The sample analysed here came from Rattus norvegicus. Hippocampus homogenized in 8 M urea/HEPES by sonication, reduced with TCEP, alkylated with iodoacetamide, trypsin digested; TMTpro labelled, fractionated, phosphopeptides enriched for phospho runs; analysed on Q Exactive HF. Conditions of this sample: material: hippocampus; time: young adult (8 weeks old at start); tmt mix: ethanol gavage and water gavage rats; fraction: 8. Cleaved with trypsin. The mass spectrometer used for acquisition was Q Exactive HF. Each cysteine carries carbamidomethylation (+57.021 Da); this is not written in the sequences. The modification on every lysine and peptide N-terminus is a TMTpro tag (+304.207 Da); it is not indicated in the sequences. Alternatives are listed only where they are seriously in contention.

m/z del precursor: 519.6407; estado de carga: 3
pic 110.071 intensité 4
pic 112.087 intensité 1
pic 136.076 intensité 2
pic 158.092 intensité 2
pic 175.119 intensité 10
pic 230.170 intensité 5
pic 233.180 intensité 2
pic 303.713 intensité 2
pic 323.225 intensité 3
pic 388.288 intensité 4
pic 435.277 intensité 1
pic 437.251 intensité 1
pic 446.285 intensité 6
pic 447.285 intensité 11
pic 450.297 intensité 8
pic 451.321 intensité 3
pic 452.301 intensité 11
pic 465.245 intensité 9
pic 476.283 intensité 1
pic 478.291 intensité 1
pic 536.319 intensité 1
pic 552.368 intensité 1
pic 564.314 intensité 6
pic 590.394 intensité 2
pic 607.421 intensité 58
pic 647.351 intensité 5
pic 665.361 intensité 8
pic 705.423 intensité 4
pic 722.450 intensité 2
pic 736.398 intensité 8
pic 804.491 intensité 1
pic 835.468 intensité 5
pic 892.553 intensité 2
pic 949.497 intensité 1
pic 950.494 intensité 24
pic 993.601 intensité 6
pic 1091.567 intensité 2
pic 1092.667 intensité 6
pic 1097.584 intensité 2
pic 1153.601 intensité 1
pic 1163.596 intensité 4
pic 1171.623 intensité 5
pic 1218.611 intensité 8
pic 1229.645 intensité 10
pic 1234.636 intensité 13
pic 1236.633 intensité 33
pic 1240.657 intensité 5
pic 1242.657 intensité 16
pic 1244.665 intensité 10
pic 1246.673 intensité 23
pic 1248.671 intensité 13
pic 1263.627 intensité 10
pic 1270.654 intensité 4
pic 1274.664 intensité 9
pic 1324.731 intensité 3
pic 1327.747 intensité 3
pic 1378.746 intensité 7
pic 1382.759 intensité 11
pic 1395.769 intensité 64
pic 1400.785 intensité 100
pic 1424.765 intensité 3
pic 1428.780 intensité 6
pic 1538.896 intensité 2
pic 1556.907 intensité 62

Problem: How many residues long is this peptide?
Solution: 8 residues in total.

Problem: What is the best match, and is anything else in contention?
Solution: CVTAVDKR, 0.99

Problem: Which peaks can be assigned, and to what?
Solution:
- immonium R-NH3, 112.087
- y(1)-NH3+, 158.092
- y(1)+, 175.119
- a(1)+, 437.251
- b(1)+, 465.245
- a(2)+, 536.319
- b(2)+, 564.314
- y(2)-NH3+, 590.394
- y(2)+, 607.421
- b(3)-H2O+, 647.351
- b(3)+, 665.361
- y(3)-NH3+, 705.423
- y(3)+, 722.450
- b(4)+, 736.398
- y(4)-NH3+, 804.491
- b(5)+, 835.468
- y(5)+, 892.553
- b(6)+, 950.494
- y(6)+, 993.601
- y(7)+, 1092.667
- precursor+, 1556.907

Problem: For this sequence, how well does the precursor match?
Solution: Against the calculated m/z of 519.6407, the error is +0.1 ppm.

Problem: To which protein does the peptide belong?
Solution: Triple functional domain protein (Trio, F1M0Z1), residues 1220 to 1227.